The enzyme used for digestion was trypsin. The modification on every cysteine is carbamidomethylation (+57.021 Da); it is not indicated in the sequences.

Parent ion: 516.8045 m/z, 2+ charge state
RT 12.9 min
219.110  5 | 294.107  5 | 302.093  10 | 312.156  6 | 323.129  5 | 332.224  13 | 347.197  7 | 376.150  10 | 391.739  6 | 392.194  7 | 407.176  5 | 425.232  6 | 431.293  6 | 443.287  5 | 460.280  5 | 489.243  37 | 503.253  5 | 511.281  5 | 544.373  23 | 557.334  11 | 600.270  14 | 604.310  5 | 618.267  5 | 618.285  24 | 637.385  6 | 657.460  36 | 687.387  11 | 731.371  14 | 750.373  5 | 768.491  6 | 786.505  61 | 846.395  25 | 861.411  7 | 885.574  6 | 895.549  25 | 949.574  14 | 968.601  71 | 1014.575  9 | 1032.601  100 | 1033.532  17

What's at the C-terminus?
K, lysine.

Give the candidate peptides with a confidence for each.
M(+15.99)VELIVGKK
Match confidence: firm, 99%

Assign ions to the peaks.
[(219.11, "a2"), (332.22, "y3"), (376.15, "b3"), (431.29, "y4"), (443.29, "y8(2+)"), (489.24, "b4"), (544.37, "y5"), (637.39, "b6-64"), (657.46, "y6"), (768.49, "y7-18"), (786.51, "y7"), (885.57, "y8"), (1032.60, "prec")]

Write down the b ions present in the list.
b3 and b4.

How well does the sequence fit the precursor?
The m/z should be 516.8097 in theory, so the error is -10.1 ppm.